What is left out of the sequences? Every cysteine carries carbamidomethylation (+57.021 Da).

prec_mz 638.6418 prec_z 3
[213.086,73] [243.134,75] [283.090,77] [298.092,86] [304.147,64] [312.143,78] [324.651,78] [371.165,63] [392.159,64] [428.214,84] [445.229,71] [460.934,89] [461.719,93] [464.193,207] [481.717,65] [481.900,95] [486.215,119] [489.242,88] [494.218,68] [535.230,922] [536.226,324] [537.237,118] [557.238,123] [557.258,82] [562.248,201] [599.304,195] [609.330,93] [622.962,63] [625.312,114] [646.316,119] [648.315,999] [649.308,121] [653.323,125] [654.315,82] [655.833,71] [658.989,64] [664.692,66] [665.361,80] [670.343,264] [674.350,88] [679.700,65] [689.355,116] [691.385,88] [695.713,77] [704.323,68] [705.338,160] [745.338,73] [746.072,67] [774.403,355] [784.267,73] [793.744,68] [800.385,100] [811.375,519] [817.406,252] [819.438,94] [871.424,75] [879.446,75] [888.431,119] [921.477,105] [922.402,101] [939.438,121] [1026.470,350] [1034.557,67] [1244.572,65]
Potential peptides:
1) IEINEAFASQYLACER: 99%
Modifications: only the fixed ones
Precursor error: +2.4 ppm
Matched intensity: 48%
Cleavages seen: 10 of 15
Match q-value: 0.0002
Protein: 3-ketoacyl-CoA thiolase (NEF87_001581, A0ABY6HP46)
Residues: 399-414
Species: Candidatus Lokiarchaeum
Order not shown by the fragments: I1-E2, I3-E5, C14-R16
Ion assignments: 464.193 y3 +CER, 535.230 y4 +A, 648.315 y5 +L, 811.375 y6 +Y, 939.438 y7 +Q, 1026.470 y8 +S, 1244.572 y10 +FA, 243.134 b2 +IE, 599.304 b5 +INE, 670.343 b6 +A, 817.406 b7 +F, 922.402 y7-17, 649.308 y11-18^2, 800.385 b7-17, 871.424 b8-17, 428.214 int INEA

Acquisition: The origin of the sample is Candidatus Lokiarchaeum ossiferum. Experimental condition: material: formaldehyde-crosslinked cell lysate; treatment: IgG beads (control); extract: immunoprecipitation, on-bead digest. Enzyme: trypsin. Mass spectrometer used: timsTOF HT.